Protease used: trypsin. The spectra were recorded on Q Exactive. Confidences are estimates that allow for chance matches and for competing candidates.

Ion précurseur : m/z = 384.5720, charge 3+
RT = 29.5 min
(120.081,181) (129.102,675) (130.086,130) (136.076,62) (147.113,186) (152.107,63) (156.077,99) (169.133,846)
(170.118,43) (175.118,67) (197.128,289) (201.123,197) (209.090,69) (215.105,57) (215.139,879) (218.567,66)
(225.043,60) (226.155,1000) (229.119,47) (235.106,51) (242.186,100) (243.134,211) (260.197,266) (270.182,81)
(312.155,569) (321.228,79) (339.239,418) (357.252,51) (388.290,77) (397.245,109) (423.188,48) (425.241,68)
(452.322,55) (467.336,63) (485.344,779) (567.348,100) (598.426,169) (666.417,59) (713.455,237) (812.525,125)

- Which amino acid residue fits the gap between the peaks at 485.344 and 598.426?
  The gap amounts to 113.082; the matching residue is leucine or isoleucine (L/I) at residue mass 113.084.

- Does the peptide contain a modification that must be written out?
  None to report.

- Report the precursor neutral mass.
  It is 1150.694 Da, since (m/z − 1.00728) × 3 gives that value.

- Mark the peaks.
  147.113 -> y1 | 260.197 -> y2 | 388.290 -> y3 | 485.344 -> y4 | 598.426 -> y5 | 713.455 -> y6 | 812.525 -> y7 | 243.134 -> b2 | 129.102 -> y1-H2O | 130.086 -> y1-NH3 | 242.186 -> y2-H2O | 467.336 -> y4-H2O | 215.139 -> a2 | 312.155 -> internal-PVD | 339.239 -> internal-IPK | 425.241 -> internal-PVDI | 452.322 -> internal-IPKI

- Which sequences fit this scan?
  1. LEPVDIPKIK, probability 99%

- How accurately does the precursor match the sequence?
  The calculated m/z comes out at 384.5727, for an error of -1.7 ppm.